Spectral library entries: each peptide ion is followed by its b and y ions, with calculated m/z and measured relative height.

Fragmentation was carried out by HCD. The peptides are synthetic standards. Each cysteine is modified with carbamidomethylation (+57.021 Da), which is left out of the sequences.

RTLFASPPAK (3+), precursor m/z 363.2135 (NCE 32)
(147.113, 0.209) <y(1)>
(206.631, 0.177) <y(4)^2>
(218.150, 0.158) <y(2)>
(250.147, 0.010) <y(5)^2>
(258.156, 0.211) <b(2)>
(315.203, 0.698) <y(3)>
(371.240, 0.909) <b(3)>
(412.255, 1.000) <y(4)>
(499.287, 0.239) <y(5)>
(518.309, 0.771) <b(4)>
(570.325, 0.089) <y(6)>
(589.346, 0.393) <b(5)>
(676.378, 0.049) <b(6)>

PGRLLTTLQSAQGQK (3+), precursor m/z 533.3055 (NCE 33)
(147.113, 0.154) <y(1)>
(155.081, 0.038) <b(2)>
(269.179, 0.080) <b(5)^2>
(275.171, 0.034) <y(2)>
(309.664, 0.028) <y(6)^2>
(311.183, 0.049) <b(3)>
(319.703, 0.099) <b(6)^2>
(332.193, 0.242) <y(3)>
(370.227, 0.247) <b(7)^2>
(373.693, 0.020) <y(7)^2>
(424.267, 0.035) <b(4)>
(426.769, 0.082) <b(8)^2>
(430.235, 0.026) <y(8)^2>
(460.251, 0.168) <y(4)>
(490.798, 0.093) <b(9)^2>
(531.283, 0.281) <y(10)^2>
(531.289, 0.281) <y(5)>
(537.351, 0.159) <b(5)>
(618.321, 1.000) <y(6)>
(638.398, 0.193) <b(6)>
(739.446, 0.519) <b(7)>
(746.379, 0.576) <y(7)>
(852.530, 0.320) <b(8)>
(859.463, 0.112) <y(8)>
(960.511, 0.038) <y(9)>
(980.589, 0.031) <b(9)>

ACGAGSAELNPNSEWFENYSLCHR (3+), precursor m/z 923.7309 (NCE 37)
(175.119, 0.507) <y(1)>
(232.075, 0.405) <b(2)>
(289.096, 1.000) <b(3)>
(312.178, 0.289) <y(2)>
(360.134, 0.087) <b(4)>
(417.155, 0.050) <b(5)>
(472.209, 0.412) <y(3)>
(575.224, 0.030) <b(7)>
(585.293, 0.249) <y(4)>
(613.275, 0.045) <y(9)^2>
(672.325, 0.646) <y(5)>
(704.267, 0.068) <b(8)>
(706.314, 0.033) <y(10)^2>
(814.352, 0.042) <y(12)^2>
(817.351, 0.046) <b(9)>
(835.388, 0.397) <y(6)>
(919.899, 0.160) <y(14)^2>
(931.394, 0.060) <b(10)>
(949.431, 0.676) <y(7)>
(1078.474, 0.658) <y(8)>
(1225.542, 0.674) <y(9)>
(1411.621, 0.497) <y(10)>
(1540.664, 0.131) <y(11)>
(1627.696, 0.152) <y(12)>
(1741.739, 0.034) <y(13)>
(1820.754, 0.035) <b(17)>
(1838.792, 0.247) <y(14)>
(1952.834, 0.047) <y(15)>

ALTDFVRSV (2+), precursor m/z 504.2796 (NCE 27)
(118.086, 0.007) <y(1)>
(185.128, 0.314) <b(2)>
(205.118, 0.026) <y(2)>
(286.176, 0.061) <b(3)>
(304.182, 0.015) <y(5)^2>
(361.219, 0.092) <y(3)>
(361.695, 0.005) <y(6)^2>
(401.203, 0.023) <b(4)>
(402.224, 0.003) <b(7)^2>
(412.219, 0.085) <y(7)^2>
(445.740, 0.014) <b(8)^2>
(460.288, 0.149) <y(4)>
(468.761, 0.023) <y(8)^2>
(548.271, 0.013) <b(5)>
(607.356, 0.327) <y(5)>
(647.340, 0.007) <b(6)>
(722.383, 0.347) <y(6)>
(803.441, 0.025) <b(7)>
(823.431, 1.000) <y(7)>
(890.473, 0.007) <b(8)>
(936.515, 0.016) <y(8)>